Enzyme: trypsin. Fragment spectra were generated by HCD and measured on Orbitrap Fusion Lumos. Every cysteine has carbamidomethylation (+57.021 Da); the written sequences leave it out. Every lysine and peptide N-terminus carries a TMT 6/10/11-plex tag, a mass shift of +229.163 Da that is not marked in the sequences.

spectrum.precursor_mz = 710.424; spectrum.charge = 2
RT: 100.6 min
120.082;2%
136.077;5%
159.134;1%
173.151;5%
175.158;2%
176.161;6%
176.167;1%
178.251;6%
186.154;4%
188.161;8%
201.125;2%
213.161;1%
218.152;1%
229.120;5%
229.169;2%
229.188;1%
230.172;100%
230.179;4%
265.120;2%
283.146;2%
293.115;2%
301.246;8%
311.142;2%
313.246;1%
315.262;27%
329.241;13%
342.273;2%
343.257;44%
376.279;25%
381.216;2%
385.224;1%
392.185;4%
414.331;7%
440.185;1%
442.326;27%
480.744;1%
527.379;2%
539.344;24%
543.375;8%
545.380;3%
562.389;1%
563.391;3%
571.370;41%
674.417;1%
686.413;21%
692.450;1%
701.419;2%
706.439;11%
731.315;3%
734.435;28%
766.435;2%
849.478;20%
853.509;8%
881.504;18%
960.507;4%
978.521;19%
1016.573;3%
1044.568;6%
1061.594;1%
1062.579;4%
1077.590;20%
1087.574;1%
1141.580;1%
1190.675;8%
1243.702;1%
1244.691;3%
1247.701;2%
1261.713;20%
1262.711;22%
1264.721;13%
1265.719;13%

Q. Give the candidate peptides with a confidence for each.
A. LVEYFYK 99%

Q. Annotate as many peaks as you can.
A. imm. F (120.082); imm. Y (136.077); int(VE-CO) (201.125); int(VE) (229.120); tag ion (230.172); int(EY-CO) (265.120); int(YF-CO) (283.146); int(EY) (293.115); int(YF) (311.142); a1 (315.262); b1 (343.257); y1 (376.279); int(VEY) (392.185); a2 (414.331); int(EYF) (440.185); b2 (442.326); y2 (539.344); a3 (543.375); b3 (571.370); y3 (686.413); precursor-H2O^2 (701.419); a4 (706.439); b4 (734.435); y4 (849.478); a5 (853.509); b5 (881.504); y5-H2O (960.507); y5 (978.521); a6 (1016.573); b6 (1044.568); y6 (1077.590)

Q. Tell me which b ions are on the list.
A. b1, b2, b3, b4, b5 and b6.

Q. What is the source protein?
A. Glutamine--fructose-6-phosphate aminotransferase [isomerizing] (glmS, B8FX13), residues 132 to 138.

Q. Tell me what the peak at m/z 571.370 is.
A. m/z 571.370, ion b3, the first 3 residues (LVE), charge 1+.

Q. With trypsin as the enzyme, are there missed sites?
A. Count: 0.